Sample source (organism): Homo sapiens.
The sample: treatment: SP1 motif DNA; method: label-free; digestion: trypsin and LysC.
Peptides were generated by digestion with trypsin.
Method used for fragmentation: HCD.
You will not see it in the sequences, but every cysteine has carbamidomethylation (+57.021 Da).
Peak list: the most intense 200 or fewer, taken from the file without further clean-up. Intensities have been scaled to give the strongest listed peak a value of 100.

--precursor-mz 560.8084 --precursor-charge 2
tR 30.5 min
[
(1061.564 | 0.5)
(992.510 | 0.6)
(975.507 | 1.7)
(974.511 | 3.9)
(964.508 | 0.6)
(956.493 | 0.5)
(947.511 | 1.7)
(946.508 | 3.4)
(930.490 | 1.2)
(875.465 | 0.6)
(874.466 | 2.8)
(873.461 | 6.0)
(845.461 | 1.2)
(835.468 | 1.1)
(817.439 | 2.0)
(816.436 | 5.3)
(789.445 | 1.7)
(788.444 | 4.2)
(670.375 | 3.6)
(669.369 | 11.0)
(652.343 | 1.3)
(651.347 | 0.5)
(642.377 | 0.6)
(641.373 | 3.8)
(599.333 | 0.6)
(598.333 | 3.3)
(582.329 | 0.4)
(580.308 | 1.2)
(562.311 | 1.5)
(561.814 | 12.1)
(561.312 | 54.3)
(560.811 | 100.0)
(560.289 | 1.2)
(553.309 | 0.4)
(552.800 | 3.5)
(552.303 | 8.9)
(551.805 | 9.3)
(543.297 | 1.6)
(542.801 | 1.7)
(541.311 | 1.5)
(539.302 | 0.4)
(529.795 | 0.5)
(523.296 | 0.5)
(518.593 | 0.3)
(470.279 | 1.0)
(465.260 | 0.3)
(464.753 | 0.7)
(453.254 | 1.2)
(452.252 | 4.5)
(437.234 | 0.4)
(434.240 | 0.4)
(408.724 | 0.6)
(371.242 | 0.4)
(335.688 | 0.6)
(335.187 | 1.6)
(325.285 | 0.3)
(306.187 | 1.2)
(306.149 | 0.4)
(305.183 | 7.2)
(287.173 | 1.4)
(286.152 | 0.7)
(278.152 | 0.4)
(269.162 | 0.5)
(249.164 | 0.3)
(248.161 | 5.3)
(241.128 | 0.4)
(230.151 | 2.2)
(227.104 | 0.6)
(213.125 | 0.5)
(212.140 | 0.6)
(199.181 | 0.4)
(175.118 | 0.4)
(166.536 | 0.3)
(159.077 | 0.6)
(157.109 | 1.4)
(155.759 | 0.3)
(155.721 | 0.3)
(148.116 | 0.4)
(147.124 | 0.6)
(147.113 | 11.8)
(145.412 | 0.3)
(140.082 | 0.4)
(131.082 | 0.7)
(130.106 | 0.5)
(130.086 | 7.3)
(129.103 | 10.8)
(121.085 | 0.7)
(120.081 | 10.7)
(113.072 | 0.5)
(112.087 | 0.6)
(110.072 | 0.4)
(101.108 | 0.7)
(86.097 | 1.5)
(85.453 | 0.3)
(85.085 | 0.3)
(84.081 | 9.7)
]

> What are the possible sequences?
RELAAGAFGTK
Probability: 0.99

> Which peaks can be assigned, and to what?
{"147.113": "y1", "248.161": "y2", "305.183": "y3", "452.252": "y4", "580.308": "y6", "651.347": "y7", "835.468": "y9", "964.508": "y10", "286.152": "b2", "470.279": "b4", "541.311": "b5", "598.333": "b6", "669.369": "b7", "335.187": "b7++", "816.436": "b8", "408.724": "b8++", "873.461": "b9", "437.234": "b9++", "974.511": "b10", "129.103": "y1-H2O", "130.086": "y1-NH3", "230.151": "y2-H2O", "287.173": "y3-H2O", "434.240": "y4-H2O", "946.508": "y10-H2O", "652.343": "b7-NH3", "956.493": "b10-H2O", "371.242": "a3", "641.373": "a7", "788.444": "a8", "845.461": "a9", "551.805": "prec-H2O++", "560.811": "prec++", "131.082": "internal-GT-CO", "159.077": "internal-GT", "84.081": "immonium K-NH3", "86.097": "immonium L/I", "101.108": "immonium K", "112.087": "immonium R-NH3", "120.081": "immonium F", "85.085": "immonium K-NH3 M+1", "121.085": "immonium F M+1", "130.106": "y1-H2O M+1", "148.116": "y1 M+1", "249.164": "y2 M+1", "306.187": "y3 M+1", "335.688": "b7++ M+1", "453.254": "y4 M+1", "552.303": "prec-H2O++ M+1", "552.800": "prec-H2O++ M+2", "561.312": "prec++ M+1", "561.814": "prec++ M+2", "562.311": "prec++ M+3", "599.333": "b6 M+1", "642.377": "a7 M+1", "670.375": "b7 M+1", "789.445": "a8 M+1", "817.439": "b8 M+1", "874.466": "b9 M+1", "875.465": "b9 M+2", "947.511": "y10-H2O M+1", "975.507": "b10 M+1"}

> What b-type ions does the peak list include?
b2, b4, b5, b6, b7, b8, b9 and b10.

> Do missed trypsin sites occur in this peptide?
1, on the C-terminal side of R1.

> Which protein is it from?
Helicase-like transcription factor (HLTF, Q14527), residues 978 to 988.

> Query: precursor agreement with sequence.
The deviation from the calculated m/z of 560.8091 is -1.3 ppm.